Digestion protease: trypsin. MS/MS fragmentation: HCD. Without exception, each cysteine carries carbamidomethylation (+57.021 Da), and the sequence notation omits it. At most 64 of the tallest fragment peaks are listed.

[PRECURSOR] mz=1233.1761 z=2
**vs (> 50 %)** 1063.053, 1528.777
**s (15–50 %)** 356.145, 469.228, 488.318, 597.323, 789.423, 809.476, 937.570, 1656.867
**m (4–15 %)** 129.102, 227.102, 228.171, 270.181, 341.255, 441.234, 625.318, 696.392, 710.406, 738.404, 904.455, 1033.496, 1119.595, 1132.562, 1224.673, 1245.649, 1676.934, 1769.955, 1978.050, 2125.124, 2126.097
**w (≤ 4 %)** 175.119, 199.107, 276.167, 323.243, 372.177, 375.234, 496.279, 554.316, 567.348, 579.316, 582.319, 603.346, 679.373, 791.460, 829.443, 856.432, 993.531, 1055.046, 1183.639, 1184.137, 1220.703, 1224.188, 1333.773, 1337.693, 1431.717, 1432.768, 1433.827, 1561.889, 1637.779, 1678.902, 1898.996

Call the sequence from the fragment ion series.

Converting the precursor at m/z 1233.1761 (2+) to neutral mass gives 2464.338 Da.

Stepping through the y ions from the C-terminus, beginning from water plus a proton (19.018):
y1 175.119: +156.101 = R
y2 276.167: +101.048 = T
y3 375.234: +99.067 = V
y4 488.318: +113.084 = L/I
y5 603.346: +115.028 = D
y6 789.423: +186.077 = W
y7 904.455: +115.032 = D
y8 1033.496: +129.041 = E
y9 1132.562: +99.066 = V
y10 1245.649: +113.087 = L/I
y11 1431.717: +186.068 = W
y12 1528.777: +97.060 = P
y13 1656.867: +128.090 = K
y14 1769.955: +113.088 = L/I
y15 1898.996: +129.041 = E
Difference between MH+ and the last y ion: 566.35 = residues left unassigned

b series | from N-terminus | start H+ (1.007):
b2 228.171: +227.164 = a gap that fits K + V (order open)
b3 341.255: +113.084 = L/I
b5 567.348: +226.093 = a gap that fits E + P (order open)
b6 696.392: +129.044 = E
b7 809.476: +113.084 = L/I
b8 937.570: +128.094 = K
b10 1220.703: +283.133 = a gap that fits P + W (order open)
b11 1333.773: +113.070 = L/I
b13 1561.889: +228.116 = a gap that fits D + L/I, or E + V (order open)
b14 1676.934: +115.045 = D
b16 1978.050: +301.116 = a gap that fits D + W (order open)

Result: <227.164>L<226.093>ELKPWLVEDWDLVTR, incomplete where a mass is shown. L stands for leucine or isoleucine, which have the same mass.

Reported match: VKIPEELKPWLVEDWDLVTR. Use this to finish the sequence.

227.164 = VK (calculated 227.163)
226.093 = PE (calculated 226.095)
The whole peptide comes to 2464.337 Da, against 2464.338 measured.

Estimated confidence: 99%
What each peak is: y12+ at 1528.777, y17++ at 1063.053, b8+ at 937.570, internal-PEELK at 597.323, internal-IPEE at 469.228, y6+ at 789.423, y4+ at 488.318, internal-PEE at 356.145, b7+ at 809.476, y13+ at 1656.867, y18++ at 1119.595, b3+ at 341.255, b2+ at 228.171, parent-NH3++ at 1224.673, b6+ at 696.392, internal-PE at 227.102, y8+ at 1033.496, b14+ at 1676.934, y9+ at 1132.562, y14+ at 1769.955, b16+ at 1978.050, y10+ at 1245.649, y7+ at 904.455, b3-H2O+ at 323.243, y19++ iso1 at 1184.137, y11+ at 1431.717, y1+ at 175.119, y15+ at 1898.996, y2+ at 276.167, y5+ at 603.346, b11+ at 1333.773, y3+ at 375.234, internal-PE-CO at 199.107, b10+ at 1220.703, b5+ at 567.348, b7-H2O+ at 791.460, b13+ at 1561.889, b6-NH3+ at 679.373, internal-EEL at 372.177, y19++ at 1183.639